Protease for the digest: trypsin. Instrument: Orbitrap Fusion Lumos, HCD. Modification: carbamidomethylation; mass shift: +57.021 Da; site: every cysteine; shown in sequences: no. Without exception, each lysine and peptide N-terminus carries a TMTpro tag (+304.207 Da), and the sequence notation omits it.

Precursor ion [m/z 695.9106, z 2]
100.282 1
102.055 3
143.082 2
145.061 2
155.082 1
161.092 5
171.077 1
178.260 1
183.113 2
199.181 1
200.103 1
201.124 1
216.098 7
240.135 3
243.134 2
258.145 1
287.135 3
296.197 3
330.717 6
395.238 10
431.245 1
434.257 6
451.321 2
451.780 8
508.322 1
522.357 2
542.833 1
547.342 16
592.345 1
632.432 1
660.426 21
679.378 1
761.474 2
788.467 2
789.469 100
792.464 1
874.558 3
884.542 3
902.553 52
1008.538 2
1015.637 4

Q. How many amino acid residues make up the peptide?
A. The peptide is 11 residues long.

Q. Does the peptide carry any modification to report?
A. No, there is none to report.

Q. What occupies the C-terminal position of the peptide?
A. A (alanine).

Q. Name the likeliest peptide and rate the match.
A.
* ELIEIISGAAA (prob. 99%)

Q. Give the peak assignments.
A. {"E immonium": 102.055, "y2-H2O+": 143.082, "internal-SG": 145.061, "y2+": 161.092, "internal-IS-H2O": 183.113, "internal-GAA": 200.103, "internal-IS": 201.124, "internal-SGA": 216.098, "internal-ISG-H2O": 240.135, "internal-IE": 243.134, "internal-ISG": 258.145, "internal-SGAA": 287.135, "b1+": 434.257, "b2+": 547.342, "a3+": 632.432, "b3+": 660.426, "a4+": 761.474, "b4+": 789.469, "a5+": 874.558, "b5-H2O+": 884.542, "b5+": 902.553, "b6+": 1015.637}

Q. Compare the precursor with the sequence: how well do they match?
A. The theoretical m/z is 695.9093, which gives an error of +1.9 ppm.

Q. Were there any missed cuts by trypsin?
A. No missed cleavages.

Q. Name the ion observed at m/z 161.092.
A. For m/z 161.092, the assignment is y2+: the last 2 residues (AA), charge 1+.